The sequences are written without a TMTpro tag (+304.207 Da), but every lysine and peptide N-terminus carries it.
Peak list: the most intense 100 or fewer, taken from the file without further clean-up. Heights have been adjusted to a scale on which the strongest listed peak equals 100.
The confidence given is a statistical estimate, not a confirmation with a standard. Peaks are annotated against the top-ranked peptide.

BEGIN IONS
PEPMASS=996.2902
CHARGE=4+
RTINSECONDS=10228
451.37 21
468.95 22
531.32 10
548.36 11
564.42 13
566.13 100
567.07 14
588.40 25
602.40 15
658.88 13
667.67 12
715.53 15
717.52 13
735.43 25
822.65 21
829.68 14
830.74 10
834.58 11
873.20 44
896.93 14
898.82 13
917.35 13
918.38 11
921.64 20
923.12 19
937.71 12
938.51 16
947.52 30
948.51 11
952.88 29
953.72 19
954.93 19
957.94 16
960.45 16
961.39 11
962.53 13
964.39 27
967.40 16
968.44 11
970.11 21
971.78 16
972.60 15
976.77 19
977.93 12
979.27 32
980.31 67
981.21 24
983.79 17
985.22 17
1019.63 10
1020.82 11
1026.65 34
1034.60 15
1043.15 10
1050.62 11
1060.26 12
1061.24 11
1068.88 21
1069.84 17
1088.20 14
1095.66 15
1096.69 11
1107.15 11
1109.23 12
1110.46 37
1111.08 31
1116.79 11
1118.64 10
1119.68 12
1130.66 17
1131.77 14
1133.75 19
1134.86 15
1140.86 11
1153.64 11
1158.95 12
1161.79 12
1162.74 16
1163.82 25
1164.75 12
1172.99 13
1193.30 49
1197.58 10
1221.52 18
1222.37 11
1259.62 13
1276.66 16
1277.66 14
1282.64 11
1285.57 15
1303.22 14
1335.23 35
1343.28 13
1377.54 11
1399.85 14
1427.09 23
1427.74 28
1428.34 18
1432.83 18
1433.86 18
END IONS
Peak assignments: 451.37 y1 +K; 548.36 y2 +P; 1130.66 y8; 566.13 y8²⁺; 1161.79 y19²⁺; 1050.62 b7; 1163.82 b8 +L; 1276.66 b9 +L; 1432.83 b11 +GV; 531.32 b2-H2O or y2-NH3; 1131.77 y8 13C; 1164.75 b8 13C; 1277.66 b9 13C; 1433.86 b11 13C
What it could be:
* IMTTLSVLLGVDLGSMDEEEEIATPPPPPPPK [90%]
Mods: only the fixed ones | Chemical formula: C166[13C]14H295N35[15N]4O56S2 | Calculated mass: 3981.1227 Da | Error: +2.2 ppm | Share of listed intensity explained: 16% | Backbone bonds with an ion: 8 of 31 | Protein match: Stress-induced-phosphoprotein 1 (STIP1, P31948) | Species: Homo sapiens | Measured neutral mass: 3981.132 Da

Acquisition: In terms of species, the sample is from Homo sapiens. Sample details: strain: HEK293T; material: cultured cells; extract: AHA-labelled newly synthesized proteins, streptavidin enrichment. The proteins were cleaved with trypsin. Data were collected with CID fragmentation on Orbitrap Fusion Lumos. Fragment m/z values are accurate only to about 0.5.